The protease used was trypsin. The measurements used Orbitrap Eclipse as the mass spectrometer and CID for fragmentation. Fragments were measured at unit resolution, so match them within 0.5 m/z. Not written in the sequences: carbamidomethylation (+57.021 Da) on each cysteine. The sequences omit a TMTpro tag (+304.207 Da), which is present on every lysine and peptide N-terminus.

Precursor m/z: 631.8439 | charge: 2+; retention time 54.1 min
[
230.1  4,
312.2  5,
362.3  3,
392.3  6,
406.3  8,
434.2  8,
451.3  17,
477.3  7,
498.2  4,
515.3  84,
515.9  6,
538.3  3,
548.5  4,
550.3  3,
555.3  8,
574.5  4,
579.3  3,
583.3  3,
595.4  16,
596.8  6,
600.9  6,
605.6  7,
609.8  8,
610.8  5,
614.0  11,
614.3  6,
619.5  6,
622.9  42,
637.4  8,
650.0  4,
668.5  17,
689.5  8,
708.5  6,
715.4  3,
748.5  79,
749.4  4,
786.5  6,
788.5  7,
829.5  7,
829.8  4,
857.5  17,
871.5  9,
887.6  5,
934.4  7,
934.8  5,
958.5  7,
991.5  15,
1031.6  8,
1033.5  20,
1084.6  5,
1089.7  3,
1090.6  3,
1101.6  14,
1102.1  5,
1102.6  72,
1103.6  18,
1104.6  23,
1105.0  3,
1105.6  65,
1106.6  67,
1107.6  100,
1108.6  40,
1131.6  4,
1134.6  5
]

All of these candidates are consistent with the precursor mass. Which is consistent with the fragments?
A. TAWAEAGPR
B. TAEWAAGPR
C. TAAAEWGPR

Selected: C, TAAAEWGPR.

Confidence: near certain
Peak assignments:
mz,ion
312.2,y3-NH3
406.3,b1
477.3,b2
498.2,y4-NH3
515.3,y4
548.5,b3
619.5,b4
622.9,prec-H2O++
715.4,y6
748.5,b5
749.4,b5 isotope
786.5,y7
857.5,y8
934.4,b6
991.5,b7